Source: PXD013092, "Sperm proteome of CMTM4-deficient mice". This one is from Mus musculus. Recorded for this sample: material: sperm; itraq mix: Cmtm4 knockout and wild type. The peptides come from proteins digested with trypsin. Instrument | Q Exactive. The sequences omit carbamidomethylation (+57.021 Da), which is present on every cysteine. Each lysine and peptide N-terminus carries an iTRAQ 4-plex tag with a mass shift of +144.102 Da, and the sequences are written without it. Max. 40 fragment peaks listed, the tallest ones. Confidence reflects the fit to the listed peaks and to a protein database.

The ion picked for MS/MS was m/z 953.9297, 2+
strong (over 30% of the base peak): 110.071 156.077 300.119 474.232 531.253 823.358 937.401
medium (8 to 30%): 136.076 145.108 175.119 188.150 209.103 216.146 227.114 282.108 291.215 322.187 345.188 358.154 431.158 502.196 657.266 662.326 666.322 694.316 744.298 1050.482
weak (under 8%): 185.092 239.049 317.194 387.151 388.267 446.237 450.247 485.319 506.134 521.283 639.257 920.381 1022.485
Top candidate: AEEGYENLLSPSDMAH
Confidence: almost certain, 99%
PTMs: only the fixed ones; Elemental formula: C78[13C]3H123N20[15N]O30S; Precursor error: -4.6 ppm; Share of listed intensity explained: 86%; Bonds covered: 13 of 15; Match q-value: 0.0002; Taxon: Mus musculus; Stretches of unproven order: P11-D13
Marked peaks: imm H (110.071) | imm Y (136.076) | tag ion (145.108) | y1 (156.077) | int. SP (185.092) | a1 (188.150) | y2-H2O (209.103) | b1 (216.146) | y2 (227.114) | int. PSD-H2O (282.108) | int. PSD (300.119) | a2 (317.194) | b2 (345.188) | y3 (358.154) | int. SPSD (387.151) | int. PSDM (431.158) | a3 (446.237) | b3 (474.232) | int. PSDMA (502.196) | b4 (531.253) | y6-H2O (639.257) | y6 (657.266) | a5 (666.322) | b5 (694.316) | y7 (744.298) | b6 (823.358) | b7-NH3 (920.381) | b7 (937.401) | a8 (1022.485) | b8 (1050.482)